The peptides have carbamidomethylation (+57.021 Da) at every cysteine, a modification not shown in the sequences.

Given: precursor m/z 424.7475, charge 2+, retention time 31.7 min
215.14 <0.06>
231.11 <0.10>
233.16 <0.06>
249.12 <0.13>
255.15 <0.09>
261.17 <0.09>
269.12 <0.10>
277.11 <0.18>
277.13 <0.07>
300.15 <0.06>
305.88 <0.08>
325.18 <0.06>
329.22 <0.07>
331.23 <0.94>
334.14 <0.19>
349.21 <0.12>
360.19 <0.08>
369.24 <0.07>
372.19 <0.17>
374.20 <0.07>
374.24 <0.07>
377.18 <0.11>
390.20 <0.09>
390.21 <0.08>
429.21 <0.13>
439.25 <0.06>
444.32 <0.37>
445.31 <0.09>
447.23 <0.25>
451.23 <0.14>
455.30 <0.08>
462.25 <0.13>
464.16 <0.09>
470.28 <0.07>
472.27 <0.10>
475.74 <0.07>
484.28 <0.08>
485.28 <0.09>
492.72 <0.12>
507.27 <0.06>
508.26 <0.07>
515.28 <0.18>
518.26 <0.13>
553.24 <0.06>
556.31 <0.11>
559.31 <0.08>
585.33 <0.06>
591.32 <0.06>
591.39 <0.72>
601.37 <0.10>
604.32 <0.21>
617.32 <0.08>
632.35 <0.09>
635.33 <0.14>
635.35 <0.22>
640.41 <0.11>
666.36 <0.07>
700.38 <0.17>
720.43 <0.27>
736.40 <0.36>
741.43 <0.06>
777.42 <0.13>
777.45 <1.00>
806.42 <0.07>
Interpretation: AGEFLLAK, probability 99%
Elemental formula: C40H65N9O11 | Explained intensity: 43% | Backbone bonds with an ion: 5 of 7 | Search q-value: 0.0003 | Protein: MarR-family HTH transcriptional regulator / N-acyltransferase (CCNA_03989, A0A0H3J4B5) | Location: 253-260 | Protein's organism: Caulobacter vibrioides | Order taken from the database: L6-K8
Fragment ions:
m/z 331.23: y3
m/z 334.14: internal-GEF
m/z 372.19: internal-EFL-H2O
m/z 390.20: internal-EFL
m/z 444.32: y4
m/z 447.23: internal-GEFL
m/z 518.26: b5
m/z 591.39: y5
m/z 720.43: y6
m/z 777.45: y7

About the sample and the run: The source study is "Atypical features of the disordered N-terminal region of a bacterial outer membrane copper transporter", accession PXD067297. organism=Caulobacter vibrioides NA1000. Experimental condition: strain: NA1000; medium: PYE. Digestion was done with trypsin. The spectra were recorded on timsTOF Pro.